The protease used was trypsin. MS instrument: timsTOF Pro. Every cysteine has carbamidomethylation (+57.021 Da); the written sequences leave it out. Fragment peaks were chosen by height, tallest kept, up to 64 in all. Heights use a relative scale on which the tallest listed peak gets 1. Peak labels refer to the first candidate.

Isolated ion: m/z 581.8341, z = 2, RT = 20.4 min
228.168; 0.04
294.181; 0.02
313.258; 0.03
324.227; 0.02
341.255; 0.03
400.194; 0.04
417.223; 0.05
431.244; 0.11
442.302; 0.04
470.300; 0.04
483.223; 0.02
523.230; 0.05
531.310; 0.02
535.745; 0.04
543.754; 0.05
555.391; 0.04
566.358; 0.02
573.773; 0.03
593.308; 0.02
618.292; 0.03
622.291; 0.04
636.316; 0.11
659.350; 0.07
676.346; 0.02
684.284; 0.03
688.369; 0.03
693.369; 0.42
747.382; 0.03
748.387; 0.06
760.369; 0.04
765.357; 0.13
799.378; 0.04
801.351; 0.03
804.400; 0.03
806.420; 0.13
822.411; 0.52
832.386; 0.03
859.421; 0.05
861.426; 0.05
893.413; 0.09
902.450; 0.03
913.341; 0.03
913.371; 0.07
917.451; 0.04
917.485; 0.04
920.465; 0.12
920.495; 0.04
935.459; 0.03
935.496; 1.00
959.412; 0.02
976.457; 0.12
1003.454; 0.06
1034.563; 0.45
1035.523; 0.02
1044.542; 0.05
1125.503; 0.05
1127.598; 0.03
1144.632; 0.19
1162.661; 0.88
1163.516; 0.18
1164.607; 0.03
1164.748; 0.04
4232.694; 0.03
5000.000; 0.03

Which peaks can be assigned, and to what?
y3 417.223, y5 693.369, y6 822.411, y7 935.496, y8 1034.563, b2 228.168, b3 341.255, b4 470.300, y3-NH3 400.194, y5-NH3 676.346, y6-H2O 804.400, y7-H2O 917.485, b3-NH3 324.227, b5-NH3 566.358, a3 313.258, a4 442.302, precursor 1162.661

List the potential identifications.
KVLEIYNQR
How sure: 0.99
Probably mixed in: NENGLLTCSR/2 at m/z 582.28, with y4 523.230, y5 636.316, y7 806.420, y8 920.465